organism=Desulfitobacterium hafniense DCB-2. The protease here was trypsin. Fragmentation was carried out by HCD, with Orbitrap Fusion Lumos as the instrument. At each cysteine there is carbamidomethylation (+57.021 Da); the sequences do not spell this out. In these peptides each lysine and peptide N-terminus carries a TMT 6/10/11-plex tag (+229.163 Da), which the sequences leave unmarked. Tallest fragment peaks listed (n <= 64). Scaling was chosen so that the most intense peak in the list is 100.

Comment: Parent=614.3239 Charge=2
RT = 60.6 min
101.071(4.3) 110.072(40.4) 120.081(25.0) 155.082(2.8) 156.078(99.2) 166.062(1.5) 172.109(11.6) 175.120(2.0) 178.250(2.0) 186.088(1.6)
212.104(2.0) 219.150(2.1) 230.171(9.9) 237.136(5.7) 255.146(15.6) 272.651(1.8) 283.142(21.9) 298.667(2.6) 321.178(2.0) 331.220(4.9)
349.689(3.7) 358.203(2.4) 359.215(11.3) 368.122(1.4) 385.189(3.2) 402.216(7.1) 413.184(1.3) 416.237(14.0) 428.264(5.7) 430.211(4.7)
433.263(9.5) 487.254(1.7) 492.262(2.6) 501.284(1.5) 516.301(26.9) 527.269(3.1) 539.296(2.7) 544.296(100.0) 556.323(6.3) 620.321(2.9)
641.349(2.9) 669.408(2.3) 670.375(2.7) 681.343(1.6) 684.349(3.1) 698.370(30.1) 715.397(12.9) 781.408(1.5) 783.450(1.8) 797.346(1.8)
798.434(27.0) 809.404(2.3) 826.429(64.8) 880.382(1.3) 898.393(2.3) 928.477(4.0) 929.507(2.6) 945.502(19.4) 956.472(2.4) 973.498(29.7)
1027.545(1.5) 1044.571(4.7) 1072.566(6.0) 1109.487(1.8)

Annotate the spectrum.
ion	m/z
imm Q	101.07
imm H	110.07
imm F	120.08
int(PG)	155.08
y1	156.08
int(GQ)	186.09
intact tag	230.17
y2-H2O	237.14
y2	255.15
int(GQP)	283.14
a1	331.22
b1	359.22
y3	402.22
b2	416.24
int(PGQF)	430.21
a3	516.30
b3-NH3	527.27
b3	544.30
b4	641.35
a5	670.38
b5-NH3	681.34
y6	684.35
b5	698.37
a6	798.43
b6-NH3	809.40
b6	826.43
a7	945.50
b7-NH3	956.47
b7	973.50
a8	1044.57
b8	1072.57

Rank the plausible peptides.
EGQPGQFVH
Certainty: 0.99

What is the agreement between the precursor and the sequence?
The m/z calculates to 614.3196, so the error is +7.0 ppm.